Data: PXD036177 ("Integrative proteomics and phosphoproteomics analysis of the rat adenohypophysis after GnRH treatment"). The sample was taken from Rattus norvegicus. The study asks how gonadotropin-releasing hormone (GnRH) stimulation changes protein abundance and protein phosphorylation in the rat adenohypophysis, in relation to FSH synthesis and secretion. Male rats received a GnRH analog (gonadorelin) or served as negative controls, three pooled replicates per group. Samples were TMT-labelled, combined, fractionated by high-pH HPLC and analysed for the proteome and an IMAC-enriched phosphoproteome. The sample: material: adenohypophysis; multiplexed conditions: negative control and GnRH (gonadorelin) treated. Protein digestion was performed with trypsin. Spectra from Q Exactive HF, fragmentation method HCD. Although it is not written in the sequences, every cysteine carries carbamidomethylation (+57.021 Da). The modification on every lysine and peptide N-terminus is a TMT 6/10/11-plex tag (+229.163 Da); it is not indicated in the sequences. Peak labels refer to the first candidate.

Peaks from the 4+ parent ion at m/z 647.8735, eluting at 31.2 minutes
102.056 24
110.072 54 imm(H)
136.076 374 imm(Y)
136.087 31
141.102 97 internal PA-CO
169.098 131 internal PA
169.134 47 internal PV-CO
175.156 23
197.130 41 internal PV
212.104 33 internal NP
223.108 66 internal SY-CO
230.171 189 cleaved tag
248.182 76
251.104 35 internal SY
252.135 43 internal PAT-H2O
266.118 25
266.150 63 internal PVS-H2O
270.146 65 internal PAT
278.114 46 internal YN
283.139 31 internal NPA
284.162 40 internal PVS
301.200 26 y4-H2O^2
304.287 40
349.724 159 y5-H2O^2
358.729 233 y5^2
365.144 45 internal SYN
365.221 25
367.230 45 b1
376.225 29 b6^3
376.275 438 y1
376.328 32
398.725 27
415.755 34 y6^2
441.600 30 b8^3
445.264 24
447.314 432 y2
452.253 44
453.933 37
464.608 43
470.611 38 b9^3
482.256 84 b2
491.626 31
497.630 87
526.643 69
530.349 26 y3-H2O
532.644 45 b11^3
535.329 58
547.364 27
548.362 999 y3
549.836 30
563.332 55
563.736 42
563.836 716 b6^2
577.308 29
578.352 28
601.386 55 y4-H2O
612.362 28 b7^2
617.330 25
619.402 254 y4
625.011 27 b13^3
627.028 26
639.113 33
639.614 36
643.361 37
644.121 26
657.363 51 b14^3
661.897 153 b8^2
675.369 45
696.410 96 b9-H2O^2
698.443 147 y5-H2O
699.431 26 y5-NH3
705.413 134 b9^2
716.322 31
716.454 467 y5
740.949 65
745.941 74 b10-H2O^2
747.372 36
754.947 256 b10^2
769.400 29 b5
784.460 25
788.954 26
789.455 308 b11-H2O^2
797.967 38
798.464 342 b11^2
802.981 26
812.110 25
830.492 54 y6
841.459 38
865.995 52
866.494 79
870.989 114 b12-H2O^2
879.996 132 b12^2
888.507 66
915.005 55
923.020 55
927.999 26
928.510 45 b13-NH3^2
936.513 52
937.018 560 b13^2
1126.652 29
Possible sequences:
* HDSSLKPVSVSYNPATAK (prob. 0.99)
Calculated monoisotopic mass: 2587.4578 Da; Precursor mass error: +2.7 ppm; Matched intensity: 81%; Bonds covered: 15 of 17; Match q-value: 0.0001; From protein: Carbonic anhydrase 1 (Ca1, B0BNN3); Location: 41-58; Taxon: Rattus norvegicus; Neutral mass: 2587.465 Da; Order not shown by the fragments: S3-L5